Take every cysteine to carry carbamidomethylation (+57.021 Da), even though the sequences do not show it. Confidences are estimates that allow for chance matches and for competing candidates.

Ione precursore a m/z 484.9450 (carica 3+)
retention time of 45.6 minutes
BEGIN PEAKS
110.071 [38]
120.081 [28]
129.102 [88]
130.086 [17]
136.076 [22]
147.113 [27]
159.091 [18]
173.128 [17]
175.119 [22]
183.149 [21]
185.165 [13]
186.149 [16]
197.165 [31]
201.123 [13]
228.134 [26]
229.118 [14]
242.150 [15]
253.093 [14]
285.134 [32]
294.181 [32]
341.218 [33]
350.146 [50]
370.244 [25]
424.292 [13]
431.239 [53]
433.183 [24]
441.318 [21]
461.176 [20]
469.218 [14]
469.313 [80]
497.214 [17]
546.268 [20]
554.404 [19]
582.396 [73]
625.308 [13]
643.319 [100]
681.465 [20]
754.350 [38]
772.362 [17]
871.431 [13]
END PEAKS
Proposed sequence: KIQVLVEPDHFK
ID confidence: almost certain, 99%
Other possibilities: none
PTMs: none
Mass error: -0.3 ppm
Cleavages seen: 9 of 11
Taxon: Homo sapiens
Precursor neutral mass: 1451.813 Da
Order not shown by the fragments: K1-Q3
Marked peaks: {"imm(H)": 110.071, "imm(F)": 120.081, "y1-H2O": 129.102, "y1-NH3": 130.086, "y1": 147.113, "VE-CO internal": 201.123, "QV internal": 228.134, "VE internal": 229.118, "IQ internal": 242.150, "DH internal": 253.093, "HF internal": 285.134, "y2": 294.181, "IQV internal": 341.218, "PDH internal": 350.146, "b3": 370.244, "y3": 431.239, "a4": 441.318, "b4": 469.313, "PDHF internal": 497.214, "y4": 546.268, "a5": 554.404, "b5": 582.396, "y5-H2O": 625.308, "y5": 643.319, "b6": 681.465, "y6-H2O": 754.350, "y6": 772.362, "y7": 871.431}

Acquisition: The sample analysed here came from Homo sapiens. The sample: clinical group: histologically normal; time: adult; material: rectum; extract: basic reversed-phase peptide fractionation; method: basic reversed-phase fractionation, LTQ Orbitrap Elite; fraction: 13. How were the ions fragmented? By HCD.